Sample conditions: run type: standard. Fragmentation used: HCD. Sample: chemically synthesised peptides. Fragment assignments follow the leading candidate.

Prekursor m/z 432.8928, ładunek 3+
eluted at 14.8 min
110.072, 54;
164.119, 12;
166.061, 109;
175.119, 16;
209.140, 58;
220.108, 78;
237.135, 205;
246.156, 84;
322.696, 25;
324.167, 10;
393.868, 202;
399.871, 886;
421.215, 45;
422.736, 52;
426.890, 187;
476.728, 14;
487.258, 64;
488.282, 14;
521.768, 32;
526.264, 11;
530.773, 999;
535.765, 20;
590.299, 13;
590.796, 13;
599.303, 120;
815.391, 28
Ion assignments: 110.07 (H immonium), 175.12 (y(1)), 209.14 (a(2)), 237.14 (b(2)), 246.16 (y(2)), 322.70 (y(5)(2+)), 324.17 (b(3)), 399.87 (y(10)(3+)), 422.74 (y(7)(2+)), 426.89 (precursor-H2O(3+)), 487.26 (y(8)(2+)), 488.28 (y(4)), 521.77 (y(9)-H2O(2+)), 526.26 (b(9)(2+)), 530.77 (y(9)(2+)), 590.30 (y(10)-H2O(2+)), 590.80 (y(10)-NH3(2+)), 599.30 (y(10)(2+))
Top candidate: VHSEAERLEAR 0.99
Modified residues: none | Molecular formula: C53H89N19O19 | Error: -1.3 ppm | Share of listed intensity explained: 85% | Cleavages seen: 8 of 10 | Order not shown by the fragments: A5-E6, L8-E9